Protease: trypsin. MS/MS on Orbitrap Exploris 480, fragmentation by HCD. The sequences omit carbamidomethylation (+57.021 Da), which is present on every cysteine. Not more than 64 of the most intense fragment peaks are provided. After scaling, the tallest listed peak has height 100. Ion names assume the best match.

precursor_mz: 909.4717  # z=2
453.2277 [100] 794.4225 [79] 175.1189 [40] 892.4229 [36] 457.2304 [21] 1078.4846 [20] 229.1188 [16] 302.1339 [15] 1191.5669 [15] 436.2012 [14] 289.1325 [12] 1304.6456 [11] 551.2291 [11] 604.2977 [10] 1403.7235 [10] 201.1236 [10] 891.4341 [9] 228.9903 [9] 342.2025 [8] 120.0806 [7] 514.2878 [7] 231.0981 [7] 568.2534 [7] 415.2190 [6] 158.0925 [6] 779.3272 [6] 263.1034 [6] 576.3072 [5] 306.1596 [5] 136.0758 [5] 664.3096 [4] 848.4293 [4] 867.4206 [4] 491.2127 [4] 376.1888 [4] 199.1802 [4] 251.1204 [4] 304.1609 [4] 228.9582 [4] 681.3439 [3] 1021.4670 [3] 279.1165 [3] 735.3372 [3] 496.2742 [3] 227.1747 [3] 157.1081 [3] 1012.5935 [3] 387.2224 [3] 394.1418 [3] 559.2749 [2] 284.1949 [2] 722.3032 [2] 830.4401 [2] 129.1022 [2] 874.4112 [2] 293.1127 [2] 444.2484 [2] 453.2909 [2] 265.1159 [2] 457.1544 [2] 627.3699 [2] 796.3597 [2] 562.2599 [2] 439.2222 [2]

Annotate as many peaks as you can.
mz,ion
157.1081,y1-H2O
158.0925,y1-NH3
175.1189,y1
199.1802,int(II-CO)
227.1747,int(II)
231.0981,b2
284.1949,int(AIV)
302.1339,b3
304.1609,y2
387.2224,a4
415.2190,b4
496.2742,b5-H2O
514.2878,b5
627.3699,b6
722.3032,y6
779.3272,y7
794.4225,y15++
874.4112,y8-H2O
892.4229,y8
1021.4670,y9
1078.4846,y10
1191.5669,y11
1304.6456,y12
1403.7235,y13

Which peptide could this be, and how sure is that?
TEAIVIIGEIGGTMEER
Estimated confidence: 99%

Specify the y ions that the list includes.
y1, y2, y6, y7, y8, y9, y10, y11, y12, y13 and y15.

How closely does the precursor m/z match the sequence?
Computed m/z 909.4693, giving +2.6 ppm error.